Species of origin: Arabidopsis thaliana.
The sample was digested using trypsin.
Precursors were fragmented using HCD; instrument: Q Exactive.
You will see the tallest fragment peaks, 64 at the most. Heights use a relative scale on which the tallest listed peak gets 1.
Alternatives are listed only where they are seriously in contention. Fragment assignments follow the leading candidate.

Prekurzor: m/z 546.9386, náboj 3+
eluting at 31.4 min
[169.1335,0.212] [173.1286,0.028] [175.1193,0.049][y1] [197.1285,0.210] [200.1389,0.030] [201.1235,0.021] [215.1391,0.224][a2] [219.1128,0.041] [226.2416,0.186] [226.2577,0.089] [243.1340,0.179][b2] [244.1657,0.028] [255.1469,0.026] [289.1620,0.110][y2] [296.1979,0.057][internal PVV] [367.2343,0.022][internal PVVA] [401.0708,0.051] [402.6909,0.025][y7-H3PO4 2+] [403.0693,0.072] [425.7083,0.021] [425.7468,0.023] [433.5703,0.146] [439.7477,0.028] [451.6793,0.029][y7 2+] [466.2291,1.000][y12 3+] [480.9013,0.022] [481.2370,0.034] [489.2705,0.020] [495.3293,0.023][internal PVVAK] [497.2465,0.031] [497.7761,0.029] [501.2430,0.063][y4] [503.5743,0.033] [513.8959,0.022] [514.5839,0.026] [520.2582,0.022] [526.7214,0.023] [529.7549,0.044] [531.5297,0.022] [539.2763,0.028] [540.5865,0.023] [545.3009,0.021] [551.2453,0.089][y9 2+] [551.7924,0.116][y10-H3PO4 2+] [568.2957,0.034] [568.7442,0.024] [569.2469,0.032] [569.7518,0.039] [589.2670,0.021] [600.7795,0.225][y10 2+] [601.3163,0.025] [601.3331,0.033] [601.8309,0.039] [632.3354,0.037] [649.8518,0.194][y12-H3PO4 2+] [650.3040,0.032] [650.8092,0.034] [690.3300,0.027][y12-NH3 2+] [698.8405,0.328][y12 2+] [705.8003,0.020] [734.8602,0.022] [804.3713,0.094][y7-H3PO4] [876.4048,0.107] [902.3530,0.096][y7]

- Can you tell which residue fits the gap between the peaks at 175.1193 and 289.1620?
  The gap equals 114.0427 and corresponds to asparagine (N), which has a residue mass of 114.0429.

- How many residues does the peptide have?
  14 residues.

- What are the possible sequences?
  * LEPVVAKPHS[+79.9663]PDNR (0.99)